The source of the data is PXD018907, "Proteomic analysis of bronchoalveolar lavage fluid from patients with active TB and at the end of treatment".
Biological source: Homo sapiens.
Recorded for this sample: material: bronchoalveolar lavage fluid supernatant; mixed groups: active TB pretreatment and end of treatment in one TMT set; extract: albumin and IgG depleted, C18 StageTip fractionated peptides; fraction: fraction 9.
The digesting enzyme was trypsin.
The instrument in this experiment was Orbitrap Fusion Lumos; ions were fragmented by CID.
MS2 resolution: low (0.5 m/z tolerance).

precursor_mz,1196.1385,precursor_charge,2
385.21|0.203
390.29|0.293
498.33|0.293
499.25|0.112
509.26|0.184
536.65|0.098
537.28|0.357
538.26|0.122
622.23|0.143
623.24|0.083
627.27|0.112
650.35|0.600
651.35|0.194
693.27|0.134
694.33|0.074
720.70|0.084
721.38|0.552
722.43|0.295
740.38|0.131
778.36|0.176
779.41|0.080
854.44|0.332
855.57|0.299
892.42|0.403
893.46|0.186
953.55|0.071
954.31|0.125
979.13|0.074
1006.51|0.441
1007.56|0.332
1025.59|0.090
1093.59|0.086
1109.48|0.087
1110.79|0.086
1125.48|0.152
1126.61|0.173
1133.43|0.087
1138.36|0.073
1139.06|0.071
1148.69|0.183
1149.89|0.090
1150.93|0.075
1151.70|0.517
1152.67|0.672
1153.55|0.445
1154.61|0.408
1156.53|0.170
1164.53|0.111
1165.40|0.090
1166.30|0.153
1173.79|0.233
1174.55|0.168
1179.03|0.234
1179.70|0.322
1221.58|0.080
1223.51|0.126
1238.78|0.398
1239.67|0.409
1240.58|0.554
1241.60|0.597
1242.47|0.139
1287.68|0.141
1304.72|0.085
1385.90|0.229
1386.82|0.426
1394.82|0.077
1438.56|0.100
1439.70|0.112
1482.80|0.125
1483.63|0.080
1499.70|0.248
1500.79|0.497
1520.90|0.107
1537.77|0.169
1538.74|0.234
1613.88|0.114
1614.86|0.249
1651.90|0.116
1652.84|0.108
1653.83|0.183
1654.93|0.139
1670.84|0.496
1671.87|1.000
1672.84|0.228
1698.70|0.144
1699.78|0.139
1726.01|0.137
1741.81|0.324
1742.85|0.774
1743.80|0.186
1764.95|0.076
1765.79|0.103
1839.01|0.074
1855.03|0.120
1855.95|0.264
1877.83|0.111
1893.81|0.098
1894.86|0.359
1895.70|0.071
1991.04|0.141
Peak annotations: 385.21 (y3); 390.29 (b1); 498.33 (y4); 499.25 (y4 iso1); 509.26 (a2); 537.28 (b2); 538.26 (b2 iso1); 627.27 (y5); 650.35 (b3); 651.35 (b3 iso1); 721.38 (b4); 740.38 (y6); 778.36 (b5); 779.41 (b5 iso1); 854.44 (y7); 892.42 (b6); 893.46 (b6 iso1); 953.55 (y8); 1006.51 (b7); 1007.56 (b7 iso1); 1125.48 (a8); 1151.70 (y10); 1223.51 (b9-NH3); 1238.78 (y11); 1240.58 (b9); 1385.90 (y12); 1438.56 (b11); 1439.70 (b11 iso1); 1482.80 (y13-NH3); 1483.63 (y13-NH3 iso1); 1499.70 (y13); 1537.77 (b12); 1613.88 (y14); 1651.90 (b13); 1653.83 (y15-NH3); 1654.93 (y15-NH3 iso1); 1670.84 (y15); 1741.81 (y16); 1764.95 (b14); 1855.03 (y17); 1893.81 (b15)
Interpretation: (tmt)-C(cam)FLAGNNFSPTVNLELPLR
P(correct): 0.99
Other contenders: none
Modifications: a TMT 6/10/11-plex tag on the N-terminus and carbamidomethylation on C1; Chemical formula: C105[13C]4H172N27[15N]O30S; Mass error: +0.2 ppm; Explained intensity: 44%; Bonds covered: 15 of 18; Taxon: Homo sapiens; Neutral mass: 2390.262 Da; Residues the ladder does not order: P10-T11, P17-R19